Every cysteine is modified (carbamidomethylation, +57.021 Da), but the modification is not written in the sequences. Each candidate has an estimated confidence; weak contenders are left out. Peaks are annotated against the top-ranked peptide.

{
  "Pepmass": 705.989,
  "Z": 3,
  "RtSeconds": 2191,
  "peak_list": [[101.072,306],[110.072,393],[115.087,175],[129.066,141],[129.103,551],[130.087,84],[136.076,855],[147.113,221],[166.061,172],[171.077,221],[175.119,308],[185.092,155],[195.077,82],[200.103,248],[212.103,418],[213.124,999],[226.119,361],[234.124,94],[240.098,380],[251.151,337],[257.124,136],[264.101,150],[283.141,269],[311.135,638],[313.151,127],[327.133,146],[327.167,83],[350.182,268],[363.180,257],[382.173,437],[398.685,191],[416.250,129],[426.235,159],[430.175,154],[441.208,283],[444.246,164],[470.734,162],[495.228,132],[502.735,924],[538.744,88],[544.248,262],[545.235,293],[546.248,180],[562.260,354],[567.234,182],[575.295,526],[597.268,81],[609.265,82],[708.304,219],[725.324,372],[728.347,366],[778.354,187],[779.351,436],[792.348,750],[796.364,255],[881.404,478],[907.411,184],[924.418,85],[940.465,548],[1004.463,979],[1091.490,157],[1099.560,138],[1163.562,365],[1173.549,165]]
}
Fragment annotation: 213.124 [y2], 350.182 [y3], 575.295 [y5], 779.351 [y7], 907.411 [y8], 1004.463 [y9], 502.735 [y9^2+], 1091.490 [y10], 546.248 [y10^2+], 257.124 [b2], 562.260 [b5], 725.324 [b6], 796.364 [b7], 924.418 [b8], 940.465 [y9-CH4SO], 470.734 [y9-CH4SO^2+], 240.098 [b2-NH3], 311.135 [b3-NH3], 382.173 [b4-NH3], 544.248 [b5-H2O], 545.235 [b5-NH3], 708.304 [b6-NH3], 778.354 [b7-H2O], 101.072 [a1], 185.092 [internal SP], 200.103 [internal QA], 226.119 [internal PQ], 283.141 [internal PQG], 313.151 [internal SPQ], 327.133 [internal YY], 363.180 [internal PQH], 430.175 [internal PQGM(+15.99)], 110.072 [immonium H], 136.076 [immonium Y]
Best hit: QQAAYYAQTSPQGM(+15.99)PQHPP
ID confidence: 99%
Runners-up: none close
Mods: oxidation on M14
Calculated monoisotopic mass: 2114.9480 Da
Backbone bonds with an ion: 12 of 18
Observed mass: 2114.945 Da

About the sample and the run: The sample is from Homo sapiens. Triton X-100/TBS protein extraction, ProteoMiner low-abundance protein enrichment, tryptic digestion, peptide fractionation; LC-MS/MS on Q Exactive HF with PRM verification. Recorded for this sample: material: bladder tissue; method: LC-MS/MS, Q Exactive HF. Note that fragmentation was by HCD.